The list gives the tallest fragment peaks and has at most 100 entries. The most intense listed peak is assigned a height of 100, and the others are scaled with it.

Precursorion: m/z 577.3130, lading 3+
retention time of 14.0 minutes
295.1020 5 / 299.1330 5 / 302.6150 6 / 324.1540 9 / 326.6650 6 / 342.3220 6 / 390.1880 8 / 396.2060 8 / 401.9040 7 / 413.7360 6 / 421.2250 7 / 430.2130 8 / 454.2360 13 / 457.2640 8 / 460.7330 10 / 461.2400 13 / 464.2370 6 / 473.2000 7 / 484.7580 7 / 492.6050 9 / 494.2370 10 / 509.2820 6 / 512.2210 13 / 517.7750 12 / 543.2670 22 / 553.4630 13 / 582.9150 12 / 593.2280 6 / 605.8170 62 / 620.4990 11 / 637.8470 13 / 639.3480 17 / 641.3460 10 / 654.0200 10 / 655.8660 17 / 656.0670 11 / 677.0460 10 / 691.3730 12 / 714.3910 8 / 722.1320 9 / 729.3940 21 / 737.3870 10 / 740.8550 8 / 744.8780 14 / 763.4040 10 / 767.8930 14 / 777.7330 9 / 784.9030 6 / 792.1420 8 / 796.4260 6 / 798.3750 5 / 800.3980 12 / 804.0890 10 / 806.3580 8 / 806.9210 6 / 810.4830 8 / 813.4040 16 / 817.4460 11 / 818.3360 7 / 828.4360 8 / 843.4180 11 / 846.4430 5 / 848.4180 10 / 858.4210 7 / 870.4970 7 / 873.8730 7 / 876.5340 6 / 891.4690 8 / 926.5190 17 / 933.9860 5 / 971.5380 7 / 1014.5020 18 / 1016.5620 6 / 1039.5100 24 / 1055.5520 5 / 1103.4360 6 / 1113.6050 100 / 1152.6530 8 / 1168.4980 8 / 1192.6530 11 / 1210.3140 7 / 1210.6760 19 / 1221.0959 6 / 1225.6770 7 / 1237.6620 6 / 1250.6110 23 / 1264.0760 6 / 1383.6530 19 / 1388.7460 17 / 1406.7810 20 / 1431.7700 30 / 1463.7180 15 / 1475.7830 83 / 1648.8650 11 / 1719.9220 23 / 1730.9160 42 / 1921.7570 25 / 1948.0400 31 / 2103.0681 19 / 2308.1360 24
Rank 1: PPEPVPPPRAAPAPTHV, 99%
Mods: none
Calculated monoisotopic mass: 1728.9311 Da
Explained intensity: 29%
Species: Rattus norvegicus
Stretches of unproven order: P1-E3, P4-V5, P8-R9, A10-A13, P14-T15
Fragment ions:
324.1540 b3
605.8170 y12²⁺
639.3480 b13²⁺
714.3910 b7
729.3940 b15-H2O²⁺
763.4040 y8
806.9210 b16²⁺
1016.5620 y10
1113.6050 y11
1192.6530 y12-H2O
1210.6760 y12
1388.7460 y14-H2O
1406.7810 y14
1475.7830 b15

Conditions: The origin of the sample is Rattus norvegicus. Sample conditions: material: striatal slice releasate; extract: C18 microbead capture. Prep note: protease digestion skipped. The data come from timsTOF Pro 2.